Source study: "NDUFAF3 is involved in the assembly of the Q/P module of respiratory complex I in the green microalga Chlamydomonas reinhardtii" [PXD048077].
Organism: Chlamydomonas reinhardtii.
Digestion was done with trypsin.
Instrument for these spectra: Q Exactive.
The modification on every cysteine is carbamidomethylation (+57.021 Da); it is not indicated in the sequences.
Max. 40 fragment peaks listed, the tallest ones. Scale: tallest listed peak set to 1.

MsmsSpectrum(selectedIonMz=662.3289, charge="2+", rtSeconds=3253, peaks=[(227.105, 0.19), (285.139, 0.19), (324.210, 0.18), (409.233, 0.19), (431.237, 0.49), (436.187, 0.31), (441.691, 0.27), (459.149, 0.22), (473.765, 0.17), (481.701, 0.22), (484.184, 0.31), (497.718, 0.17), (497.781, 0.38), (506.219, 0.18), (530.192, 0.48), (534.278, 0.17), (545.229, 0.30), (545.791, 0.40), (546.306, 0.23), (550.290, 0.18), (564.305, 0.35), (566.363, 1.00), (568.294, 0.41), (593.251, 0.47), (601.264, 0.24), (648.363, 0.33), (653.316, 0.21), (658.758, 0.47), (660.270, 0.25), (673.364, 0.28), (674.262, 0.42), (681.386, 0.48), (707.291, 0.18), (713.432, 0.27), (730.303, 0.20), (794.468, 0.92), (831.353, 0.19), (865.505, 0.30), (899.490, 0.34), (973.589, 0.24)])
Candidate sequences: {"(-17.03)-QSMEALIHHFK": "99%"}
Calculated monoisotopic mass: 1322.6441 Da
Precursor mass error: -0.7 ppm
Bond coverage: 6 of 10
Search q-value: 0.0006
Protein match: NADH dehydrogenase subunit 7 (CHLRE_09g405850v5, Q6V9A8)
Protein positions: 377-387
Organism: Chlamydomonas reinhardtii
Measured neutral mass: 1322.643 Da
Order taken from the database: Q1-M3, H9-K11
Peak labels: 431.237 -> y3; 459.149 -> b4; 497.781 -> y8^2; 530.192 -> b5; 550.290 -> y4-H2O; 568.294 -> y4; 653.316 -> precursor-H2O^2; 681.386 -> y5; 794.468 -> y6; 865.505 -> y7